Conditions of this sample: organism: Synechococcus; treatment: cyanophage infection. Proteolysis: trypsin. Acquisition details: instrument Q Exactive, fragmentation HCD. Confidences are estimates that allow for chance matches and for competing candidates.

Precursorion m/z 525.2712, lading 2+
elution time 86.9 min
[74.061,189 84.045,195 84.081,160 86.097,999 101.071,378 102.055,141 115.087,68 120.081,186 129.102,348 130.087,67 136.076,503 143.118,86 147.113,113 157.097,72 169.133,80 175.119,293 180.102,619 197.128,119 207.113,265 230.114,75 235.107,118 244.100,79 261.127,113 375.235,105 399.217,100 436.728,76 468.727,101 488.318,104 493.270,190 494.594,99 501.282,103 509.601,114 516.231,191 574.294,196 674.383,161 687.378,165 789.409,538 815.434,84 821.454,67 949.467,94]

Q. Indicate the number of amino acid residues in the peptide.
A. Residues: 9.

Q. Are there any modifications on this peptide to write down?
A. No, there is none to report.

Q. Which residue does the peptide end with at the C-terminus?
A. Arginine, i.e. R.

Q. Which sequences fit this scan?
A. AYQLGDQVR [99%]

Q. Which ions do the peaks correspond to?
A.
84.05 → Q-17 immonium
86.10 → L/I immonium
101.07 → Q immonium
136.08 → Y immonium
175.12 → y1
207.11 → a2
235.11 → b2
399.22 → y7-18^2
574.29 → y5
687.38 → y6
815.43 → y7